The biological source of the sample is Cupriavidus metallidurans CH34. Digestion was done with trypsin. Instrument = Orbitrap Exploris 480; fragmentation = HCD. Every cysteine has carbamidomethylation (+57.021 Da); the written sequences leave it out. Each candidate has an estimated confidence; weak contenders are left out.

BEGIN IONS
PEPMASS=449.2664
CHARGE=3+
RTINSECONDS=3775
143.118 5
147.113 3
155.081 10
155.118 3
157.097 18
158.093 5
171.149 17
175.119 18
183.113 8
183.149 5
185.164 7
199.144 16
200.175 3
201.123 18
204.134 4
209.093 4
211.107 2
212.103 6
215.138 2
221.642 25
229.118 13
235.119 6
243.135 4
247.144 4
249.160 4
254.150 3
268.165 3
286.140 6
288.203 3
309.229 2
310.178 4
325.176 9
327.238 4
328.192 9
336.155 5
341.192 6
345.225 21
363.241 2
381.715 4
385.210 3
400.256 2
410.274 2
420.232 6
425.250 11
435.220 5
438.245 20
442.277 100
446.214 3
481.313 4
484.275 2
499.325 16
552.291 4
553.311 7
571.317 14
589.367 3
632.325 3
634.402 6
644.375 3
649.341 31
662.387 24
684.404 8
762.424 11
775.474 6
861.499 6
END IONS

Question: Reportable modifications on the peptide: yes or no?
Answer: No, there is none to report.

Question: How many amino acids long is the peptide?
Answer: 12 amino acid residues.

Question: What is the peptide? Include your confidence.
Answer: KVVTAYLEPGLR
Confidence in the match: 0.99
Other candidates: nothing close

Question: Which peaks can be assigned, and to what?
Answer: 175.119 y1, 288.203 y2, 345.225 y3, 442.277 y4, 221.642 y4 2+, 571.317 y5, 684.404 y6, 327.238 b3, 499.325 b5, 662.387 b6, 775.474 b7, 158.093 y1-NH3, 425.250 y4-NH3, 553.311 y5-H2O, 309.229 b3-H2O, 155.118 b3-H2O 2+, 410.274 b4-H2O, 481.313 b5-H2O, 644.375 b6-H2O, 200.175 a2, 155.081 int. PG, 171.149 int. VV-CO, 183.113 int. VT-H2O, 199.144 int. VV, 201.123 int. VT, 215.138 int. LE-CO, 243.135 int. LE, 268.165 int. PGL, 336.155 int. TAY, 435.220 int. VTAY
Probable co-eluting peptide: GVEVVVLPNPHGK/3 at m/z 448.93, with 147.113 y1, 157.097 b2, 204.134 y2, 286.140 b3, 341.192 y3, 385.210 b4, 438.245 y4, 484.275 b5, 552.291 y5, 649.341 y6, 762.424 y7, 861.499 y8